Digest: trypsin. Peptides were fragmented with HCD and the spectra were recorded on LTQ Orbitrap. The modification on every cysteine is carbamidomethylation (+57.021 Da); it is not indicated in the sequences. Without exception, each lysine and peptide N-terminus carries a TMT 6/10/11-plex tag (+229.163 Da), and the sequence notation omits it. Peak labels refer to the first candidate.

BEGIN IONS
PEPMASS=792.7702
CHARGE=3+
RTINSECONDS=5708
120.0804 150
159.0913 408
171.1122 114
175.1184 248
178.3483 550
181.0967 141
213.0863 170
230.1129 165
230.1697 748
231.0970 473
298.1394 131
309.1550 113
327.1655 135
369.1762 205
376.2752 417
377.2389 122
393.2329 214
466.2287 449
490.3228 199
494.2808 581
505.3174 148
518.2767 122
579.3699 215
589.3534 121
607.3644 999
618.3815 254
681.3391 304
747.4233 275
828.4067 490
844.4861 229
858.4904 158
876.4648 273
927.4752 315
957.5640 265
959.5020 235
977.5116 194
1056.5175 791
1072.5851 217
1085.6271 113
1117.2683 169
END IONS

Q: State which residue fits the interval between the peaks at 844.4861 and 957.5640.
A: The step is 113.0779; leucine or isoleucine (L/I) has residue mass 113.0841 and matches it.

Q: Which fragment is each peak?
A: [(230.1697, "whole tag"), (747.4233, "b4"), (876.4648, "b5"), (957.5640, "y8"), (618.3815, "b3"), (175.1184, "y1"), (959.5020, "b6-H2O"), (844.4861, "y7"), (490.3228, "b2"), (977.5116, "b6"), (120.0804, "immonium F"), (377.2389, "b1"), (1085.6271, "y9")]

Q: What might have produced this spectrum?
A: FLQEETVSQQINSIELLR (prob. 99%)

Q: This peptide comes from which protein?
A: Olfactomedin-like protein 2B (Olfml2b, Q3V1G4, Mus musculus), residues 246 to 263.